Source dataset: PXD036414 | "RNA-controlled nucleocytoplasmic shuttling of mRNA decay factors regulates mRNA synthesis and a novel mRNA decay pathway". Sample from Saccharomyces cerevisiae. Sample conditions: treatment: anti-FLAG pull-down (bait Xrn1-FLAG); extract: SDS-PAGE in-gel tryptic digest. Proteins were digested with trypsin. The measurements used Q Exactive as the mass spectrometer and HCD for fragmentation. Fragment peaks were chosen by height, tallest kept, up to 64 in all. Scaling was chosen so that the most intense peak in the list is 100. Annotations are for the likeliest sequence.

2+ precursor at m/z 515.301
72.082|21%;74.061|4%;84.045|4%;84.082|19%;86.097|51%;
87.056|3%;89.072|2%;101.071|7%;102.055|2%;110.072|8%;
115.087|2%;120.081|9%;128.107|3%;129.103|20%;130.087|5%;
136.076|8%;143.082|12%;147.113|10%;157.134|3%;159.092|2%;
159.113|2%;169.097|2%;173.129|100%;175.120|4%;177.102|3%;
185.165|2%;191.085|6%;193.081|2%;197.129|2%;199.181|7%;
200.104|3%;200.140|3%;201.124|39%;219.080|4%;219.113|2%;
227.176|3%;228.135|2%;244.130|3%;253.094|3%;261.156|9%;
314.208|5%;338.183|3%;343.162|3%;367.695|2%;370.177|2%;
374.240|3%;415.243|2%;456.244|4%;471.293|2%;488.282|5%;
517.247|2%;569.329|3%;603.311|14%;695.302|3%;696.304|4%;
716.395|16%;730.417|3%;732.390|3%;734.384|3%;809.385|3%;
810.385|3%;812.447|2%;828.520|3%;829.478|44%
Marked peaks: 147.113 is y1, 261.156 is y2, 374.240 is y3, 488.282 is y4, 603.311 is y5, 716.395 is y6, 829.478 is y7, 415.243 is y7^2+, 201.124 is b2, 314.208 is b3, 129.103 is y1-H2O, 130.087 is y1-NH3, 244.130 is y2-NH3, 812.447 is y7-NH3, 74.061 is a1, 173.129 is a2, 199.181 is internal-LL-CO, 200.140 is internal-NL-CO, 227.176 is internal-LL, 228.135 is internal-NL, 343.162 is internal-LDN, 456.244 is internal-LLDN, 72.082 is V immonium, 84.082 is K-NH3 immonium, 86.097 is L/I immonium, 87.056 is N immonium
Hits: {"TVLLDNLNK": 0.99}
PTMs: none | Calculated monoisotopic mass: 1028.5866 Da | Protein match: U3 small nucleolar RNA-associated protein 10 (UTP10, P42945) | Location: 668-676 | Precursor neutral mass: 1028.587 Da